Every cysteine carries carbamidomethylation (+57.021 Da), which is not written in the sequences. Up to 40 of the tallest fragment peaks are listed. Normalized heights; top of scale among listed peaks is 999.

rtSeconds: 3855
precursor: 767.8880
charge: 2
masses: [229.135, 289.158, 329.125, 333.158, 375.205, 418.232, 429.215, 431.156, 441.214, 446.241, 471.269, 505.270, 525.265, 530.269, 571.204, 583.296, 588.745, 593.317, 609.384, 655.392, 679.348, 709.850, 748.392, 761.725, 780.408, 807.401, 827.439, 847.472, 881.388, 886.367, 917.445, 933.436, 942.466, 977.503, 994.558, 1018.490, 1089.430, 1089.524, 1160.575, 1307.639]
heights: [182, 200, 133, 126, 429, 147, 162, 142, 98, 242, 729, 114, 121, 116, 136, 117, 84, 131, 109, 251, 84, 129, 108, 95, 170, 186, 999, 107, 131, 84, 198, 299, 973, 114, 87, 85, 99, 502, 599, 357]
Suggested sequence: NLFAFDGDLAPGAAR (very strong)
PTMs: none
Calculated monoisotopic mass: 1533.7576 Da
Bond coverage: 7 of 14
From protein: Flagellar radial spoke protein 1 (RSP1, Q27YU0)
Order not shown by the fragments: N1-L2, G7-D8, L9-A10, P11-R15
What each peak is:
- y5, 471.269
- y7, 655.392
- y9, 827.439
- y10, 942.466
- y11, 1089.524
- y12, 1160.575
- y13, 1307.639
- b3, 375.205
- b4, 446.241
- b5, 593.317
- b4-NH3, 429.215

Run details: The proteins underwent trypsin digestion. Acquired on Q Exactive.